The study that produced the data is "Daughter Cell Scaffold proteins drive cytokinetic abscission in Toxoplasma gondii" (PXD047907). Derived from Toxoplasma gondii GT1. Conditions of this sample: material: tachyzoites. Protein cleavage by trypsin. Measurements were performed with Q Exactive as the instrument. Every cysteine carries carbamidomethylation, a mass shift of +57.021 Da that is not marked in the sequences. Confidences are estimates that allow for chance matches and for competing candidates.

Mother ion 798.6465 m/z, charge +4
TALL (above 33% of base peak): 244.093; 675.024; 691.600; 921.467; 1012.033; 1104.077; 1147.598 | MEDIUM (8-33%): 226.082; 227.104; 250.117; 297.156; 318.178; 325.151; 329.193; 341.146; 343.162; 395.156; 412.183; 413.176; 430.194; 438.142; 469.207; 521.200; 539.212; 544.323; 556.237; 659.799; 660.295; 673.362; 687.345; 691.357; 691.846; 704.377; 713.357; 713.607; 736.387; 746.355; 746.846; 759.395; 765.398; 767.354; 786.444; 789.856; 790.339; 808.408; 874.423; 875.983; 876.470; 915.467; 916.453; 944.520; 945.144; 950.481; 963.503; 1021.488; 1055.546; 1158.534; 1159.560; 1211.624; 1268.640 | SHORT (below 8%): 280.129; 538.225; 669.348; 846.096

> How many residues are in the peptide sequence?
Its length is 31 residues.

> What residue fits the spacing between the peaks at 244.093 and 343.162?
Gap of 99.069 observed, consistent with residue mass 99.068 for valine (V).

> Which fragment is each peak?
329.193 is y3, 544.323 is y5, 673.362 is y6, 786.444 is y7, 944.520 is y9, 963.503 is y18^2+, 1012.033 is y19^2+, 675.024 is y19^3+, 1055.546 is y20^2+, 1104.077 is y21^2+, 736.387 is y21^3+, 1147.598 is y22^2+, 765.398 is y22^3+, 1211.624 is y24^2+, 1268.640 is y25^2+, 846.096 is y25^3+, 921.467 is y27^3+, 950.481 is y28^3+, 244.093 is b2, 343.162 is b3, 430.194 is b4, 226.082 is b2-18, 325.151 is b3-18, 412.183 is b4-18, 227.104 is int PE, 341.146 is int PEN, 469.207 is int PENGA, 556.237 is int PENGAS

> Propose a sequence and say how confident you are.
ENVSPENGASPSPPSSRPLESQSALESKPGR (99%)
Probably mixed in: NYCHFDGEAALGNK (2+, m/z 798.35): 318.178 is y3, 438.142 is b3, 759.395 is y8, 874.423 is y9